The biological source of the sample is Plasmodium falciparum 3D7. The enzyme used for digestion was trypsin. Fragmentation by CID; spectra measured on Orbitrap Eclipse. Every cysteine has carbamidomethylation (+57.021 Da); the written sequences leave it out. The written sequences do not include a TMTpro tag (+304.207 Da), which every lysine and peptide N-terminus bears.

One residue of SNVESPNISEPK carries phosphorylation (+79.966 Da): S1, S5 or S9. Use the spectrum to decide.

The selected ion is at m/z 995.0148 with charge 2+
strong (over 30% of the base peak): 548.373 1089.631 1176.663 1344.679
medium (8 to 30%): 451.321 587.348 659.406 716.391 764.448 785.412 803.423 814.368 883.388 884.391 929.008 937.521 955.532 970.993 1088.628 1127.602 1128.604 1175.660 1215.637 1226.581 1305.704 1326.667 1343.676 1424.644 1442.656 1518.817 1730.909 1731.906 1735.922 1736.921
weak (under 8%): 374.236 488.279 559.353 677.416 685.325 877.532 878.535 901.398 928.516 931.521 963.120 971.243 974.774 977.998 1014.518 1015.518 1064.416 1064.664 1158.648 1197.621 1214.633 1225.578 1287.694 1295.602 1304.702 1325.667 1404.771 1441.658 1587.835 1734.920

The site turns out to be S1: S(+79.97)NVESPNISEPK. b4 at 814.368, y8 at 1175.660 and y9 at 1304.702 can be explained by S1 but not by S5. y4 at 764.448, y7 at 1088.628 and y8 at 1175.660 can be explained by S1 but not by S9.

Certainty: very high, 99%
Matched peaks:
ion	m/z
y1	451.321
b2-98	488.279
y2	548.373
b3-98	587.348
y3-18	659.406
y3	677.416
b3	685.325
b4-98	716.391
y4	764.448
b5-98	803.423
b4	814.368
y5	877.532
y5 M+1	878.535
b5-18	883.388
b5-18 M+1	884.391
b5	901.398
b7-98	1014.518
y7	1088.628
b8-98	1127.602
y8	1175.660
b9-98	1214.633
b8	1225.578
y9	1304.702
b10-98	1343.676
b10	1441.658